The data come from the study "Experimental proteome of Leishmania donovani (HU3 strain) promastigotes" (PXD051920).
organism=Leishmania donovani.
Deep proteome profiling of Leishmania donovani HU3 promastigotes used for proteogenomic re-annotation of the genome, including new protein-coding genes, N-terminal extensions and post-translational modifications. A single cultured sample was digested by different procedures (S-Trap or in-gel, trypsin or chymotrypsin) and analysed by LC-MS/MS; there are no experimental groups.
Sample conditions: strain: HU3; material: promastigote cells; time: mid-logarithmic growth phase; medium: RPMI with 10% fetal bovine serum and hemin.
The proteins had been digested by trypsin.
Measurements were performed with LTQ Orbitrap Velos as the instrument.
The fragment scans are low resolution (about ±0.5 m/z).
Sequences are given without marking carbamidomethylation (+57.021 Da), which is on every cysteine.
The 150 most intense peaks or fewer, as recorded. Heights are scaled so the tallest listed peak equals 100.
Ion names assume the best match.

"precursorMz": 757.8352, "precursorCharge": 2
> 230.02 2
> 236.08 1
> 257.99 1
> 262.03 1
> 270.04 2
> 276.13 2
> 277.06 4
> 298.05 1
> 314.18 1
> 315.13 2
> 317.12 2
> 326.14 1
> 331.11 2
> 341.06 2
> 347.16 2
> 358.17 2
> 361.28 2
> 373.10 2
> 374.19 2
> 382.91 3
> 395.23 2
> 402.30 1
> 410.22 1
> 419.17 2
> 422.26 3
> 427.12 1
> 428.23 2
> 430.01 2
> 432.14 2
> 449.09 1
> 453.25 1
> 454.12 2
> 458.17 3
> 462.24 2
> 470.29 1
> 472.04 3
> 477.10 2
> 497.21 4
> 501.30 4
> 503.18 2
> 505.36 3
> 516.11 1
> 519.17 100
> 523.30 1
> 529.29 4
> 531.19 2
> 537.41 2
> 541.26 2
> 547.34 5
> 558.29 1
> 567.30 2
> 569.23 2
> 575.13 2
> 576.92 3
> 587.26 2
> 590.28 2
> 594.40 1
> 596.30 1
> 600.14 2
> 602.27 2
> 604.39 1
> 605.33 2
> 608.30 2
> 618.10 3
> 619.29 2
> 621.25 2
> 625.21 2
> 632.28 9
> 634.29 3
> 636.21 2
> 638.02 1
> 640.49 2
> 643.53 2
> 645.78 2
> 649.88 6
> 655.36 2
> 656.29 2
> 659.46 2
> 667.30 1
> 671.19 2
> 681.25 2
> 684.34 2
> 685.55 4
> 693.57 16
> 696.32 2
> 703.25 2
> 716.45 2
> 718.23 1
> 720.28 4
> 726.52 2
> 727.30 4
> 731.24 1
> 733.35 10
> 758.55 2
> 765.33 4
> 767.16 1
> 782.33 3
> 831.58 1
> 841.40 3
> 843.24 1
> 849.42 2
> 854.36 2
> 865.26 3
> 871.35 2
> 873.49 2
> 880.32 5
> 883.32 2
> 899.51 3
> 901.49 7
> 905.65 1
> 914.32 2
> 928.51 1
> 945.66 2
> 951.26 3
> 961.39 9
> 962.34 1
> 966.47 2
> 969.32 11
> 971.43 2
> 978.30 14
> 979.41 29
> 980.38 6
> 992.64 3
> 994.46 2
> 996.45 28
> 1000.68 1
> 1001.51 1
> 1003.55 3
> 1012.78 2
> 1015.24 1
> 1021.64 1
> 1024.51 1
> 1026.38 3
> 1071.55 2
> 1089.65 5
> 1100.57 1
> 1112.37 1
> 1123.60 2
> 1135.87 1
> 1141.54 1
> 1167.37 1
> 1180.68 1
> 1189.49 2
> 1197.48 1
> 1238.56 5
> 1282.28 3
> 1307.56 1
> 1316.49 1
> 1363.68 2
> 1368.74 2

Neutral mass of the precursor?
Subtract 1.00728 from the m/z and multiply the result by 2: 1513.656 Da.

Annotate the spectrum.
519.17 y4+, 979.41 b8-NH3+, 996.45 b8+, 978.30 b8-H2O+, 733.35 y6+, 632.28 y5+, 980.38 b8-NH3+ iso1, 880.32 y7+, 1238.56 y10+, 277.06 b2+, 765.33 b6-NH3+, 422.26 y3+, 865.26 b7-H2O+, 618.10 b5-NH3+, 782.33 b6+, 883.32 b7+, 503.18 b4-H2O+

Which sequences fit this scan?
  FEDENFTIPCDK | 99%